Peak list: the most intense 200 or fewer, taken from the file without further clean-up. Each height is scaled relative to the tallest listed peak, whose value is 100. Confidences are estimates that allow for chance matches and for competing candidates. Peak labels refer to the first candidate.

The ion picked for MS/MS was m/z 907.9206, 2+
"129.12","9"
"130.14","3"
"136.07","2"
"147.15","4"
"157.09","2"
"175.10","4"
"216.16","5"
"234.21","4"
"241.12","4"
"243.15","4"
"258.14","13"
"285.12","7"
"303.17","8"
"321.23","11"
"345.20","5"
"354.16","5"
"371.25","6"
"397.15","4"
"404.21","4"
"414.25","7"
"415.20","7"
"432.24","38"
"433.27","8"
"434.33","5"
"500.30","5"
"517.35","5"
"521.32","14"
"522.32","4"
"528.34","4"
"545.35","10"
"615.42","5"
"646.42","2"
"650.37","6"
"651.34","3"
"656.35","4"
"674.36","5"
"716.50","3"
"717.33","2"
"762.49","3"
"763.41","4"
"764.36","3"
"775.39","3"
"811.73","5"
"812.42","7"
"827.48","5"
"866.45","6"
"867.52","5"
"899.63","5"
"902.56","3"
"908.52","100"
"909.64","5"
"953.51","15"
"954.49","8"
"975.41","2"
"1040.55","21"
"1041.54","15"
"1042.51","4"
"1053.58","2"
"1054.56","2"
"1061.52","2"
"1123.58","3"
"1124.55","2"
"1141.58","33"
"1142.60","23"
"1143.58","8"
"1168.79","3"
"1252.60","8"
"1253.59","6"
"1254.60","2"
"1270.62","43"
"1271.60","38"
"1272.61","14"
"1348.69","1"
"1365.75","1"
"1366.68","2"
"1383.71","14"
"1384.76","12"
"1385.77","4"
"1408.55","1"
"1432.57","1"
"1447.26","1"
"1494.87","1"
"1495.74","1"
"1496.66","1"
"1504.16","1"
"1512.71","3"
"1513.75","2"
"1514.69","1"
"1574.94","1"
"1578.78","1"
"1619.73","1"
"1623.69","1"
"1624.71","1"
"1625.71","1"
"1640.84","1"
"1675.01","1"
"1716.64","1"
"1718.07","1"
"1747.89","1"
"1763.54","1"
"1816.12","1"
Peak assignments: 234.21 -> y2, 321.23 -> y3, 434.33 -> y4, 521.32 -> y5, 650.37 -> y6, 763.41 -> y7, 866.45 -> y8, 953.51 -> y9, 1040.55 -> y10, 1141.58 -> y11, 1270.62 -> y12, 1383.71 -> y13, 1512.71 -> y14, 175.10 -> b2, 303.17 -> b3, 432.24 -> b4, 545.35 -> b5, 674.36 -> b6, 775.39 -> b7, 129.12 -> y1-H2O, 216.16 -> y2-H2O, 1123.58 -> y11-H2O, 1252.60 -> y12-H2O, 1365.75 -> y13-H2O, 1366.68 -> y13-NH3, 157.09 -> b2-H2O, 285.12 -> b3-H2O, 414.25 -> b4-H2O, 528.34 -> b5-NH3, 656.35 -> b6-H2O, 404.21 -> a4, 517.35 -> a5, 646.42 -> a6, 433.27 -> b4 13C, 522.32 -> y5 13C, 651.34 -> y6 13C, 867.52 -> y8 13C, 954.49 -> y9 13C, 1041.54 -> y10 13C, 1142.60 -> y11 13C, 1271.60 -> y12 13C, 1384.76 -> y13 13C, 1513.75 -> y14 13C
Shortlist:
1. SSQEIETSSCLESLSSK | very high, 99%
Modified residues: none
Molecular formula: C72H123N19O33S
Calculated monoisotopic mass: 1813.8251 Da
Error: +0.8 ppm
Share of listed intensity explained: 62%
Bonds covered: 14 of 16
Source protein: Signal-induced proliferation-associated 1-like protein 1 (Sipa1l1, Q8C0T5)
Measured neutral mass: 1813.827 Da
Stretches of unproven order: S16-K17

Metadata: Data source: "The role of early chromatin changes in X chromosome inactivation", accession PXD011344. This one is from Mus musculus. Sample details: strain: TX1072 female embryonic stem cell line or derived clone; material: embryonic stem cell nuclear extract; extract: anti-FLAG immunoprecipitation, on-bead digest. The protease used was trypsin. Fragmentation was carried out by HCD, with Orbitrap Fusion as the instrument. Fragment masses are of low resolution, good to about 0.5 m/z.